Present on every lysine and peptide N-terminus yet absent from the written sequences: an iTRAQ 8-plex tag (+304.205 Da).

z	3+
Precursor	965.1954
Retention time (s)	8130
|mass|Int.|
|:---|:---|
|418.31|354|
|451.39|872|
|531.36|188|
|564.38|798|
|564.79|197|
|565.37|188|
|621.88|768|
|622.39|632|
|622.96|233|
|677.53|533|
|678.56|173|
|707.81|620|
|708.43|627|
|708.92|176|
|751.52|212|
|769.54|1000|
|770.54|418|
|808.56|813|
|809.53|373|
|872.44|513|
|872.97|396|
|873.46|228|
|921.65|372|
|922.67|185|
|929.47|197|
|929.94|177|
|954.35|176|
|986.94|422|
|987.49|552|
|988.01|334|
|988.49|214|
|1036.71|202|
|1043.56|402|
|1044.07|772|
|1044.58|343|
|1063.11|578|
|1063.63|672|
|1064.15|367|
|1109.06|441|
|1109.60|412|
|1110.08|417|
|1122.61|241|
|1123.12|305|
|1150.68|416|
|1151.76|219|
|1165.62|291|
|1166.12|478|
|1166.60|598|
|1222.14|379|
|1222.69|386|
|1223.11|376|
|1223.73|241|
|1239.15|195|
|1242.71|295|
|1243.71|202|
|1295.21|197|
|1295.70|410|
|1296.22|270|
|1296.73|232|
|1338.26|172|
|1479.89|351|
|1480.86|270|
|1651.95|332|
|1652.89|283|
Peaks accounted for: 418.31 (b1) | 451.39 (y1) | 531.36 (b2) | 564.38 (y2) | 564.79 (b7 2+) | 622.39 (b8 2+) | 677.53 (y3) | 678.56 (y3 M+1) | 707.81 (b10 2+) | 751.52 (b4-H2O) | 769.54 (b4) | 770.54 (b4 M+1) | 808.56 (y4) | 809.53 (y4 M+1) | 872.44 (b13 2+) | 921.65 (y5) | 922.67 (y5 M+1) | 929.47 (b14 2+) | 986.94 (b15 2+) | 1036.71 (y6) | 1043.56 (b16 2+) | 1063.11 (y16 2+) | 1109.06 (b17 2+) | 1122.61 (y17-H2O 2+) | 1150.68 (y7) | 1151.76 (y7 M+1) | 1165.62 (b18 2+) | 1222.14 (b19 2+) | 1479.89 (y10) | 1480.86 (y10 M+1)
Possible peptides:
1. IITHPN[+0.9840]FN[+0.9840]GNTLDNDIMLIK: 0.40
2. IITHPNFN[+0.9840]GN[+0.9840]TLDNDIMLIK: 0.30
3. IITHPN[+0.9840]FNGN[+0.9840]TLDNDIMLIK: 0.20
Same sequence; the site is what is uncertain.
Source protein: Trypsin (P00761) | Protein positions: 78-97 | Protein's organism: Sus scrofa | Measured neutral mass: 2892.564 Da

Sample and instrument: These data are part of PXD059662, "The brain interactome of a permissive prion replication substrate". Species sampled: Mus musculus. Transcardiac 2% formaldehyde perfusion crosslinking; brain lysate immunoprecipitation with anti-PrP Fab (HuM-D18) beads; acid elution, TCEP reduction, 4-vinylpyridine alkylation, trypsin digestion, iTRAQ 8-plex labelling, C18 cleanup; LC-MS/MS on Orbitrap Fusion. Proteins were digested with trypsin. MS2 spectra: CID, acquired on Orbitrap Fusion. Expect fragment mass errors of up to 0.5 m/z.